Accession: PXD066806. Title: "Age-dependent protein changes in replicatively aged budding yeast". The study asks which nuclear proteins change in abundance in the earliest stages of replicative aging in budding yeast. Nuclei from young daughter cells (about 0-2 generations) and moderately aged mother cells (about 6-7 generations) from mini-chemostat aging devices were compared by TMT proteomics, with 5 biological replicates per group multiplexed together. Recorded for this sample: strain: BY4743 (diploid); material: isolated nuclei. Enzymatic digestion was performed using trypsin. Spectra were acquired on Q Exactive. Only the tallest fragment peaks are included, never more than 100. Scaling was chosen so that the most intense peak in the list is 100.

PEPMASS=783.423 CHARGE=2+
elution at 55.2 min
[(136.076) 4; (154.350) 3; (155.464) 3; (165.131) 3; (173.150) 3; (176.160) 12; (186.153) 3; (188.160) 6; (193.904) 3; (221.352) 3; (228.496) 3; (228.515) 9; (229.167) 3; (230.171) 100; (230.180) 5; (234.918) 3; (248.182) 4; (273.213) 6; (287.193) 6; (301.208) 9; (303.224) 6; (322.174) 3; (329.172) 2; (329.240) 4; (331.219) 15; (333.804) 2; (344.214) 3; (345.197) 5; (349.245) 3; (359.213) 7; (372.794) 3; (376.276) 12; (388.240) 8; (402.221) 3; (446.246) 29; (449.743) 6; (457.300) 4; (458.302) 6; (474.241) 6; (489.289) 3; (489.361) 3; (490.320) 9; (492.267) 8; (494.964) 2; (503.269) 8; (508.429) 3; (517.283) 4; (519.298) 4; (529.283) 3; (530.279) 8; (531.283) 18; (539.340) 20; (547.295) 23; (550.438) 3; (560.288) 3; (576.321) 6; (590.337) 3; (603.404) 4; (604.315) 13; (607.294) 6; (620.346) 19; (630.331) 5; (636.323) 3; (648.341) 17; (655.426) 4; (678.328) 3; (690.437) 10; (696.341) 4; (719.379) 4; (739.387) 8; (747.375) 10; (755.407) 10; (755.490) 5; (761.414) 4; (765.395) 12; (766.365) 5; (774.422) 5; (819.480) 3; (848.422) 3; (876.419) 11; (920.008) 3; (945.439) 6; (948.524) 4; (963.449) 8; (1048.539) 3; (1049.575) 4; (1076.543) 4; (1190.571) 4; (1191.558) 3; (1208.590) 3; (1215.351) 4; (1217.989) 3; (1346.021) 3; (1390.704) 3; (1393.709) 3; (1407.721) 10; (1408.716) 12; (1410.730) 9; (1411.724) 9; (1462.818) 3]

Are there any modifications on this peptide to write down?
Affirmative: a TMT 6/10/11-plex tag on the N-terminus and a TMT 6/10/11-plex tag on K10.

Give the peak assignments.
y(1) +K[+229.1629] (376.276); y(2) +N (490.320); y(3) +I (603.404); y(4) +S (690.437); y(5) +E (819.480); y(6) +E (948.524); y(7) +T (1049.575); b(1) +[+229.1629]-G (287.193); b(2) +T (388.240); b(3) +E (517.283); b(5) +TE (747.375); b(6) +E (876.419); b(7) +S (963.449); b(8) +I (1076.543); b(9) +N (1190.571); b(7)-H2O (945.439); a(3) (489.289); a(5) (719.379); a(6) (848.422); a(8) (1048.539); p-H2O²⁺ (774.422); tag ion (230.171)

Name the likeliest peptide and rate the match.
{"[+229.1629]-GTETEESINK[+229.1629]": "99%"}

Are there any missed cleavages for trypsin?
No.

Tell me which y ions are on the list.
y1, y2, y3, y4, y5, y6 and y7.

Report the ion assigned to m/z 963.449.
Identity of m/z 963.449: b(7) - the first 7 residues (GTETEES), charge 1+.